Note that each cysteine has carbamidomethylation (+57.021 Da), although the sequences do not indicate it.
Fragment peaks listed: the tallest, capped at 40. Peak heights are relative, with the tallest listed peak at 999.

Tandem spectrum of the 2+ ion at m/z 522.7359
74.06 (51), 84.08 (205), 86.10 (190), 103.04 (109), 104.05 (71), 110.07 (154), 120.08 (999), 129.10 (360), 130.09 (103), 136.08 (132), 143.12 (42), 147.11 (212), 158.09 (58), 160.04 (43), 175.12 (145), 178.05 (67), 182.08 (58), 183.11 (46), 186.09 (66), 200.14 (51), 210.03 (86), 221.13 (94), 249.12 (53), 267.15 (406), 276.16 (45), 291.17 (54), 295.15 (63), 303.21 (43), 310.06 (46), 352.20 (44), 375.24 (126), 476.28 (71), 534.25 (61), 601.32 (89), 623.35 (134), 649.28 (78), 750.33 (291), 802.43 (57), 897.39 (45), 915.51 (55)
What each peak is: 147.11 [y1 +K] | 291.17 [y3 +SG] | 534.25 [y5 +EN] | 649.28 [y6 +D] | 750.33 [y7 +T] | 897.39 [y8 +F] | 295.15 [b2 +FF] | 129.10 [y1-H2O] | 130.09 [y1-NH3] | 267.15 [a2] | 221.13 [int(FT-CO)] | 249.12 [int(FT)] | 74.06 [imm. T] | 84.08 [imm. K-NH3] | 120.08 [imm. F]
Leading candidate: FFTDENSGK
Reliability: secure, 99%
Lower-ranked matches: none close
PTMs: none; Chemical formula: C46H65N11O17; Share of listed intensity explained: 60%; Source protein: PMA1 stabilization in the Golgi protein 1 (PSG1, P36081); Protein positions: 197-205; Organism: Saccharomyces cerevisiae

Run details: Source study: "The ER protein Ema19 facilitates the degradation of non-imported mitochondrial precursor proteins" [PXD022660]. The study's record names Chlamydomonas reinhardtii and Saccharomyces cerevisiae. Recorded for this sample: material: cell lysate; medium: full medium with 2% glucose; extract: GFP-Trap co-immunoprecipitation, on-bead tryptic digest. Digestion of the proteins employed trypsin. Mass spectrometer: Q Exactive HF. Where isotope peaks gave a fragment's charge, it was converted to its singly charged m/z.